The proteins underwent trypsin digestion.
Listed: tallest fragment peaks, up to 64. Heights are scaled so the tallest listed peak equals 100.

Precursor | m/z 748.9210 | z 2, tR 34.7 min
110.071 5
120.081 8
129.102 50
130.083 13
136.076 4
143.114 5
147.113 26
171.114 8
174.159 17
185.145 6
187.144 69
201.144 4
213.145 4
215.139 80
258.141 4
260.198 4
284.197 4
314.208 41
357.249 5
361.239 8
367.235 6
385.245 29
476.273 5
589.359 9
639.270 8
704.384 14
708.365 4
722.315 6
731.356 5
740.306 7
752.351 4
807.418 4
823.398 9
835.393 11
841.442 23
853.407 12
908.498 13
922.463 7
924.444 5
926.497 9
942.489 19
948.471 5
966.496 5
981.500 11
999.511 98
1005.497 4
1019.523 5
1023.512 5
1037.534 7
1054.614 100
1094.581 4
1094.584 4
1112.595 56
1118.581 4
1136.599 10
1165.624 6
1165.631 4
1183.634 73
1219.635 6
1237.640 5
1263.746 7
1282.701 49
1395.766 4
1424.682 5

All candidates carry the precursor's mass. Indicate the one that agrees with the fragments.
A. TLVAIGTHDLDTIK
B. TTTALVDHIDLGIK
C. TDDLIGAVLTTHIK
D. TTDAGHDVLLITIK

Result: A, TLVAIGTHDLDTIK. Per candidate, the matched b and y ions number 16 for A, 4 for B, 4 for C and 7 for D.

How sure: 99%
Marked peaks: 999.51 (y(9)) | 215.14 (b(2)) | 1183.63 (y(11)) | 187.14 (a(2)) | 1112.60 (y(10)) | 129.10 (y(1)-H2O) | 1282.70 (y(12)) | 314.21 (b(3)) | 385.25 (b(4)) | 147.11 (y(1)) | 841.44 (y(7)) | 942.49 (y(8)) | 704.38 (y(6)) | 981.50 (y(9)-H2O) | 1136.60 (b(11)) | 589.36 (y(5)) | 171.11 (int VA) | 1165.62 (y(11)-H2O) | 367.24 (b(4)-H2O) | 1219.64 (b(12)-H2O) | 1237.64 (b(12)) | 476.27 (y(4)) | 110.07 (H immonium) | 357.25 (a(4)) | 1118.58 (b(11)-H2O) | 1094.58 (y(10)-H2O) | 260.20 (y(2)) | 284.20 (int LVA)